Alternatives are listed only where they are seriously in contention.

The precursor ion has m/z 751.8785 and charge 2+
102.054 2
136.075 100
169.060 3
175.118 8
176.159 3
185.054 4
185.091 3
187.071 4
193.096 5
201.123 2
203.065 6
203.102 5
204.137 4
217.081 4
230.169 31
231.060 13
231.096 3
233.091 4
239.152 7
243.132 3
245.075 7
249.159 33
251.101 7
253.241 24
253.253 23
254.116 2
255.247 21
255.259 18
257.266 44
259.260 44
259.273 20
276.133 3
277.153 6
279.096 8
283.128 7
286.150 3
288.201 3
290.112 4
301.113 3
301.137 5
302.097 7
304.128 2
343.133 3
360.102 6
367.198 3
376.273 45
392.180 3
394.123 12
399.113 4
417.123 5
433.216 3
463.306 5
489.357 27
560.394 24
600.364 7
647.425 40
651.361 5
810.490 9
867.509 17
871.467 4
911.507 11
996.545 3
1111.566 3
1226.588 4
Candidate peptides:
  LYDDEGYSALK[TMT6plex], probability 99%
Modified residues: a TMT 6/10/11-plex tag on K11; Molecular formula: C65[13C]4H104N13[15N]O23; Monoisotopic mass: 1501.7503 Da; Precursor mass error: -5.2 ppm; Bond coverage: 9 of 10; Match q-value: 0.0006; Protein: Translocon-associated protein subunit delta (MGAL_10B033427, A0A8B6GCA5); Residues: 105-115; Species: Mytilus galloprovincialis; Neutral mass: 1501.742 Da; Residues whose order the peaks leave open: L1-Y2
Fragment assignments: 102.054 immonium E, 136.075 immonium Y, 169.060 int EG-H2O, 187.071 int EG, 203.065 int DD-CO, 217.081 int DE-CO, 230.169 intact tag, 231.060 int DD, 233.091 int YS-H2O, 245.075 int DE, 249.159 a2, 251.101 int YS, 277.153 b2, 279.096 int YD, 302.097 int DEG, 360.102 int DDE, 376.273 y1, 392.180 b3, 394.123 int YDD, 417.123 int DDEG, 489.357 y2, 560.394 y3, 647.425 y4, 810.490 y5, 867.509 y6, 996.545 y7

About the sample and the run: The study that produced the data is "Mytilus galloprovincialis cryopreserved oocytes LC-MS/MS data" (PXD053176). Sampled organism(s): Mytilus galloprovincialis. Sample details: material: oocytes; multiplexed conditions: seawater control, DMSO 1.5 M, ethylene glycol 1.5 M, each cryoprotectant with flash freezing or monitored slow freezing; fraction: 1. Digestion: trypsin. Analysis was carried out on LTQ Orbitrap Elite.